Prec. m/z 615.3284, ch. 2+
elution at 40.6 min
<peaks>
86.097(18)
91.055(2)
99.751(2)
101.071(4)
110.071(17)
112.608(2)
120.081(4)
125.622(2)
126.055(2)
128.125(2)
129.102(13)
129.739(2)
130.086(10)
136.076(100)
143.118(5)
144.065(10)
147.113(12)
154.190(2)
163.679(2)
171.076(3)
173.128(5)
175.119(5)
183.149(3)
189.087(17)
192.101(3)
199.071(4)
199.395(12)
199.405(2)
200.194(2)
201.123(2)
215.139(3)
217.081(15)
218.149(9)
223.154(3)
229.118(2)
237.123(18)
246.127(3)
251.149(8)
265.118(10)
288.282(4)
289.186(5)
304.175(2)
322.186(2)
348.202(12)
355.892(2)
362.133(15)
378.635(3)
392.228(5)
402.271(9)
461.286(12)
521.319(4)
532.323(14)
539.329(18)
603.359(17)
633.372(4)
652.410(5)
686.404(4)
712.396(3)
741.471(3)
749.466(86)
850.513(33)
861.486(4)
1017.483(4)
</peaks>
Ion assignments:
147.113,y1+ +K
218.149,y2+ +A
289.186,y3+ +A
402.271,y4+ +L
539.329,y5+ +H
652.410,y6+ +L
749.466,y7+ +P
850.513,y8+ +T
217.081,b2+ +DT
129.102,y1-H2O+
130.086,y1-NH3+
201.123,y2-NH3+
199.071,b2-H2O+
362.133,b3-H2O+
189.087,a2+
223.154,internal LH-CO
237.123,internal TY-CO
251.149,internal LH
265.118,internal TY
322.186,internal HLA
348.202,internal PLH
461.286,internal PLHL
532.323,internal PLHLA
603.359,internal PLHLAA
86.097,imm. L/I
110.071,imm. H
136.076,imm. Y
Rank 1: DTYTPLHLAAK [confident, 99%]
Modified residues: none
Elemental formula: C56H88N14O17
Calculated monoisotopic mass: 1228.6452 Da
Share of listed intensity explained: 80%
Cleavages seen: 9 of 10
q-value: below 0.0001

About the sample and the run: The sample was prepared from Schistosoma mansoni. Proteins were subjected to digestion with trypsin. Instrument | Q Exactive HF.